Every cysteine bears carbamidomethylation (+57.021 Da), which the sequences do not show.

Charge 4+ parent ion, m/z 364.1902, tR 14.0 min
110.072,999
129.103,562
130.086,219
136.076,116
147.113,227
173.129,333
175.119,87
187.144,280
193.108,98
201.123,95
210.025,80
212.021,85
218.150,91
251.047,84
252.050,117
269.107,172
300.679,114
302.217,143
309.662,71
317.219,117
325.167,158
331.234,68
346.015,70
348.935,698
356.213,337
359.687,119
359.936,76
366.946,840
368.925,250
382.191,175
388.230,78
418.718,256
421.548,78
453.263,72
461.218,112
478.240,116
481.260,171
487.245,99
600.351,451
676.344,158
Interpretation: HMLVHSGERPYK (probable, 90%)
Mods: none; Chemical formula: C64H100N20O17S; Calculated mass: 1452.7296 Da; Mass error: +1.4 ppm; Matched intensity: 43%; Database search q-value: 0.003; Protein match: Ras-responsive element-binding protein 1 (RREB1, Q92766); Protein positions: 115-126; Order not fixed by the main ion series: H1-M2, S6-Y11
Ions assigned: 110.072 (immonium H) | 129.103 (y1-H2O) | 130.086 (y1-NH3) | 136.076 (immonium Y) | 147.113 (y1) | 269.107 (b2) | 309.662 (b5(2+)) | 325.167 (y8(3+)) | 359.687 (p-H2O(4+)) | 359.936 (p-NH3(4+)) | 382.191 (b3) | 418.718 (y7(2+)) | 453.263 (a4) | 478.240 (y8-H2O(2+)) | 481.260 (b4) | 487.245 (y8(2+))

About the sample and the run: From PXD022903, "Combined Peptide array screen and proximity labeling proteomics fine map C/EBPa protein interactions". In terms of species, the sample is from Homo sapiens. The protein sample was treated with trypsin for digestion. The experiment used HCD for fragmentation.